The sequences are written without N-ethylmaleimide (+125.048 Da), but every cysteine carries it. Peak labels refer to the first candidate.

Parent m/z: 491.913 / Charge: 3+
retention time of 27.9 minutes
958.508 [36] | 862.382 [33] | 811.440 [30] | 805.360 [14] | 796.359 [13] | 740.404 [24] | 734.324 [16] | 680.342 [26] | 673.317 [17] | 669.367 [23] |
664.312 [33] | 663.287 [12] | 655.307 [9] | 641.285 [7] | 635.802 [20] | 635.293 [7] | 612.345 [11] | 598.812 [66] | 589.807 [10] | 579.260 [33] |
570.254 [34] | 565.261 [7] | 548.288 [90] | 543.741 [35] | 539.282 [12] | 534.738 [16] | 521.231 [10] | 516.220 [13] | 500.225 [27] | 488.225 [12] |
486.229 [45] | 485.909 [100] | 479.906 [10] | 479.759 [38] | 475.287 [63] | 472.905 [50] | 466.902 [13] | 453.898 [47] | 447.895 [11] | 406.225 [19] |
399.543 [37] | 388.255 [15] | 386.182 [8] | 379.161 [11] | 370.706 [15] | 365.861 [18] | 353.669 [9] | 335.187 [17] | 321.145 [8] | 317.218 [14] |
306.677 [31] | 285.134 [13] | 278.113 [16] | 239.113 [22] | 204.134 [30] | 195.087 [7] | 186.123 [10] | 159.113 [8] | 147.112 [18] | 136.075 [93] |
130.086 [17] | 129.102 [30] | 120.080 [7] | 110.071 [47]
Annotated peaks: 110.07 = imm H, 120.08 = imm F, 129.10 = y1-18, 130.09 = y1-17, 136.08 = imm Y, 147.11 = y1, 159.11 = y3(2+), 186.12 = y2-18, 195.09 = int. GH, 204.13 = y2, 239.11 = int. TH, 278.11 = b3, 285.13 = int. HF, 306.68 = y6(2+), 317.22 = y3, 335.19 = y7(2+), 370.71 = y8(2+), 379.16 = b4, 386.18 = int. THF, 388.26 = y4, 399.54 = y12(3+), 406.23 = y9(2+), 453.90 = y13(3+), 472.91 = y14(3+), 475.29 = y5, 479.76 = y10(2+), 485.91 = p-18(3+), 488.23 = a5, 500.23 = b10(2+), 516.22 = b5, 534.74 = b11-18(2+), 539.28 = y11-18(2+), 543.74 = b11(2+), 548.29 = y11(2+), 570.25 = b12-18(2+), 579.26 = b12(2+), 589.81 = y12-18(2+), 598.81 = y12(2+), 612.35 = y6, 635.29 = a6, 635.80 = b13(2+), 655.31 = b14-18(2+), 663.29 = b6, 664.31 = b14(2+), 669.37 = y7, 680.34 = y13(2+), 734.32 = b7, 740.40 = y8, 805.36 = b8, 811.44 = y9, 862.38 = b9, 958.51 = y10
Leading candidate: GGYTHFAAGHSALGK - almost certain
Mods: none; Molecular formula: C66H96N20O19; Share of listed intensity explained: 89%; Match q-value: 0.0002; Neutral mass: 1472.717 Da; Order taken from the database: none

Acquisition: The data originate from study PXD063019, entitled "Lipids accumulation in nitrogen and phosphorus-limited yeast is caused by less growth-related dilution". Organisms in this study: Yarrowia lipolytica and Rhodotorula toruloides. Sample details: strain: IFO0880; material: cells; method: label-free data-dependent acquisition, Orbitrap Fusion Lumos. Protein cleavage by trypsin. Fragmented by HCD.